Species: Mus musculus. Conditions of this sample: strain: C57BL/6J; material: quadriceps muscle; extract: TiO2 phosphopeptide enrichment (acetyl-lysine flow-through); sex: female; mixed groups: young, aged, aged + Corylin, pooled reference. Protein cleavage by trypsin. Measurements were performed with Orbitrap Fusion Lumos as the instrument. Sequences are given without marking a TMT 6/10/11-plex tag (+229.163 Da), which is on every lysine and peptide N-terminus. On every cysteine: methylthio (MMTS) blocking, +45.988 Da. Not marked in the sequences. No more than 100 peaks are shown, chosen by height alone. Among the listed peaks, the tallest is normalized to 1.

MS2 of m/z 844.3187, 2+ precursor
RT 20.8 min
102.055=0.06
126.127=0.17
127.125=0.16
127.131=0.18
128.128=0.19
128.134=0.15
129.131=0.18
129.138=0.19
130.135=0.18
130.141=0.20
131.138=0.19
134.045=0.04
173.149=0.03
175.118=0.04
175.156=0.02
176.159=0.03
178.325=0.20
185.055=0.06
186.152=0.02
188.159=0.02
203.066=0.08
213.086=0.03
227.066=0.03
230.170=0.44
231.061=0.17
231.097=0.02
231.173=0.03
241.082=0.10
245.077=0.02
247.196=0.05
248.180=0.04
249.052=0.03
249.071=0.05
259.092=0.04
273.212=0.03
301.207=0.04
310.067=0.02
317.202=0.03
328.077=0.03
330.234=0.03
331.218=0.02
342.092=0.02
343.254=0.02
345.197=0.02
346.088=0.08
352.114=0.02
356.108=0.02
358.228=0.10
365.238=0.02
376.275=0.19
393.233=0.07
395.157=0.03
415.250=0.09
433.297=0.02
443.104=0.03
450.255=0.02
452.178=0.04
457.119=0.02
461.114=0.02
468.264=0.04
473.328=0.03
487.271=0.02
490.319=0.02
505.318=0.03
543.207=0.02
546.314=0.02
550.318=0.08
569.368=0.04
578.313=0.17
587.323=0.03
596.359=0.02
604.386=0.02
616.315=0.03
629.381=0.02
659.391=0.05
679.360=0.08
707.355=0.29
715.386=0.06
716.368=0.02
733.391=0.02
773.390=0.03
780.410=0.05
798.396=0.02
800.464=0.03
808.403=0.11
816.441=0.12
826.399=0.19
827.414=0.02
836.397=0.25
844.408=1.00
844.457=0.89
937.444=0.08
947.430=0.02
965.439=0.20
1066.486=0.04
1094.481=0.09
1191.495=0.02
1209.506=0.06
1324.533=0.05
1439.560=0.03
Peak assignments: y1 134.045; y2 249.071; b1 358.228; b2 415.250; b3 578.313; b4 707.355; b5 836.397; b6 965.439; b7 1094.481; b8 1209.506; b9 1324.533; b10 1439.560; y2-18 231.061; y3-18 346.088; y4-18 461.114; b6-18 947.430; b8-18 1191.495; a1 330.234; a3 550.318; a4 679.360; a5 808.403; a6 937.444; a7 1066.486; Imm-E 102.055; tag ion 230.170; reporter 126.127; reporter 127.125; reporter 127.131; reporter 128.128; reporter 128.134; reporter 129.131; reporter 129.138; reporter 130.135; reporter 130.141; reporter 131.138; tag ion isotope 231.173
Peptide matches: {"QGYEEEEDDDDD": 0.99}
Mods: only the fixed ones
Theoretical neutral mass: 1686.6220 Da
Bonds covered: 11 of 11
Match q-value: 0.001